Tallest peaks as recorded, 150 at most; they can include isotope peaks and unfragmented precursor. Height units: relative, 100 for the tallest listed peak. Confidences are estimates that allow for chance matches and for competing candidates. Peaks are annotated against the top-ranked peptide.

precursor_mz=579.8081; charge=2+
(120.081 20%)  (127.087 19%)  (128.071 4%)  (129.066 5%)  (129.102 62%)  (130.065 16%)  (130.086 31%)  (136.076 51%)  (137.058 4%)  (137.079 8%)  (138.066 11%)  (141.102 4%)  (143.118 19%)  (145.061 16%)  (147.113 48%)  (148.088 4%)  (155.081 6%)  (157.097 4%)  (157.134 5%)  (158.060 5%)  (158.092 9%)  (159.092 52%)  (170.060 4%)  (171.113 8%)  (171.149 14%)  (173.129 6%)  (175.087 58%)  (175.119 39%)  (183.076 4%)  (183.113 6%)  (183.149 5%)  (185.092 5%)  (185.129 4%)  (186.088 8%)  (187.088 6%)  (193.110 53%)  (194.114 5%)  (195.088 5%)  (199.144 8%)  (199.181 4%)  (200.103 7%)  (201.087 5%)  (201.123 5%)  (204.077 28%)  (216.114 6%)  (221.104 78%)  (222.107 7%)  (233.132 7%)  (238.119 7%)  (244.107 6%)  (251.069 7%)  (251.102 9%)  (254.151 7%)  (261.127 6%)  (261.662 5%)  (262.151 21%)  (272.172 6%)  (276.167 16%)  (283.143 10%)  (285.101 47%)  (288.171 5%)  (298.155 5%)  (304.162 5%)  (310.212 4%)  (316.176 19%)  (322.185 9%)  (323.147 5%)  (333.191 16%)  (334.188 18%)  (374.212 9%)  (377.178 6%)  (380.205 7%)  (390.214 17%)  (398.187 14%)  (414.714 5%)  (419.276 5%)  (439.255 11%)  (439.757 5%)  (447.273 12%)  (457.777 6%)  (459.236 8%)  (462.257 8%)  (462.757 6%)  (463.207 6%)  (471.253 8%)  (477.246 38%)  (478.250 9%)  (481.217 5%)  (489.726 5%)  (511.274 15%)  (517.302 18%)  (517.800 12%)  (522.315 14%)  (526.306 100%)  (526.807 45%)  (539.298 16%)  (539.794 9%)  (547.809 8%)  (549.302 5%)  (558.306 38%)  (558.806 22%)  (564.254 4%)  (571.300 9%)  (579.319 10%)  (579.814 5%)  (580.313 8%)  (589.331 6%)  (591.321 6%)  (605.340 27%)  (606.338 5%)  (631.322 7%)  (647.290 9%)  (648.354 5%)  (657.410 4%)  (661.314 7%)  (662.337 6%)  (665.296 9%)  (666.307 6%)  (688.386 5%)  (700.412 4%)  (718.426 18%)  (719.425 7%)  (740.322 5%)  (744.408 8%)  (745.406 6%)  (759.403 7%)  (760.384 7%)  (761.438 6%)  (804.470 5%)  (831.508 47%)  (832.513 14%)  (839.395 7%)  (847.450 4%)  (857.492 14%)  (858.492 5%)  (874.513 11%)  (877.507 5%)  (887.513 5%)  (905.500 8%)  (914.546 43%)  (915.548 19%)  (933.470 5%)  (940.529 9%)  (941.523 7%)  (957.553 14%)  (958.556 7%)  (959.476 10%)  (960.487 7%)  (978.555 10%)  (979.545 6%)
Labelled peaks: {"129.102": "y1-H2O", "130.086": "y1-NH3", "147.113": "y1", "159.092": "immonium W", "221.104": "b2-CH4SO", "222.107": "b2-CH4SO isotope", "285.101": "b2", "333.191": "y2", "334.188": "b3-CH4SO", "374.212": "internal M[Oxidation]LI", "390.214": "y3", "398.187": "b3", "447.273": "b4-CH4SO", "459.236": "y4-H2O", "477.246": "y4", "478.250": "y4 isotope", "511.274": "b4", "547.809": "precursor-CH4SO++", "571.300": "precursor-NH3++", "631.322": "y5-NH3", "744.408": "y6-NH3", "745.406": "y6-NH3 isotope", "761.438": "y6", "857.492": "y7-NH3", "858.492": "y7-NH3 isotope", "874.513": "y7", "957.553": "y8-CH4SO", "958.556": "y8-CH4SO isotope"}
Possible sequences:
1) HM[Oxidation]LIK[Carbamyl]SGWK (prob. 85%)
2) another sequence or form (prob. 15%)
Modifications: oxidation on M2 and carbamylation on K5
Calculated monoisotopic mass: 1157.6015 Da
Explained intensity: 29%
Residues the ladder does not order: H1-M2

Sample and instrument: The enzyme used for digestion was trypsin.